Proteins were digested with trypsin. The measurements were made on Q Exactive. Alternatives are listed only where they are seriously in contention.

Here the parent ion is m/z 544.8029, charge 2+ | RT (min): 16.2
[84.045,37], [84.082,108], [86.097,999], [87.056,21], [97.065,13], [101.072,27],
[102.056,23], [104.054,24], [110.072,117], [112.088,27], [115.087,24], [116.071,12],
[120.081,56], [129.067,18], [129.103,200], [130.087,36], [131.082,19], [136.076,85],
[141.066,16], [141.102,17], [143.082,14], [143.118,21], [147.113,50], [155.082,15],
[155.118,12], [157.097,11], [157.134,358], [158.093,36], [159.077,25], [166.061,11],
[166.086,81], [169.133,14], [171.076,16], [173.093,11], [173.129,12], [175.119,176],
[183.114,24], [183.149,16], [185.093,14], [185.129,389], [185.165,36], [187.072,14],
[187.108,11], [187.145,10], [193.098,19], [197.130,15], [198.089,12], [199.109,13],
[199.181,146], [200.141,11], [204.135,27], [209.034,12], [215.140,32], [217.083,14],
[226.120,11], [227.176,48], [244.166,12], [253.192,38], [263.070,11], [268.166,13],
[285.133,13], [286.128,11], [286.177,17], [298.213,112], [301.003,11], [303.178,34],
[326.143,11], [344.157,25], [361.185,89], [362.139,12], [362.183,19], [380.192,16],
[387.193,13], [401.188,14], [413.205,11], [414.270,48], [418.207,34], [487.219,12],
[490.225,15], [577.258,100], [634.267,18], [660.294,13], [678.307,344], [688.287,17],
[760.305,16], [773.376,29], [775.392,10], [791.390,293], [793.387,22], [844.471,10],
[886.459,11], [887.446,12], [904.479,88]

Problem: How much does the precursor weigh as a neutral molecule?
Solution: That works out to 1087.591 Da: (m/z − 1.00728) × 2.

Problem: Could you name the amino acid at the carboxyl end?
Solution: Residue: arginine (R).

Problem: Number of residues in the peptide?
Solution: The peptide is 10 residues long.

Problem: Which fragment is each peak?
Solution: 84.045: immonium E-H2O; 86.097: immonium L/I; 102.056: immonium E; 112.088: immonium R-NH3; 157.134: a2; 158.093: y1-NH3; 159.077: int(EG-CO); 175.119: y1; 185.129: b2; 187.072: int(EG); 187.145: int(LT-CO); 197.130: int(LT-H2O); 199.181: int(LI-CO); 215.140: int(LT); 217.083: int(SE); 227.176: int(LI); 298.213: b3; 344.157: y3-NH3; 361.185: y3; 387.193: y7-H2O²⁺; 490.225: y4; 577.258: y5; 660.294: y6-H2O; 678.307: y6; 773.376: y7-H2O; 791.390: y7; 886.459: y8-H2O; 887.446: y8-NH3; 904.479: y8

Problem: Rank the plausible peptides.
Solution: ALILTSEGER
Reliability: near certain, 99%

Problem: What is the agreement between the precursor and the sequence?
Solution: A theoretical m/z of 544.8009 puts the error at +3.6 ppm.

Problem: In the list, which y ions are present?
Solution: y1, y3, y4, y5, y6, y7 and y8.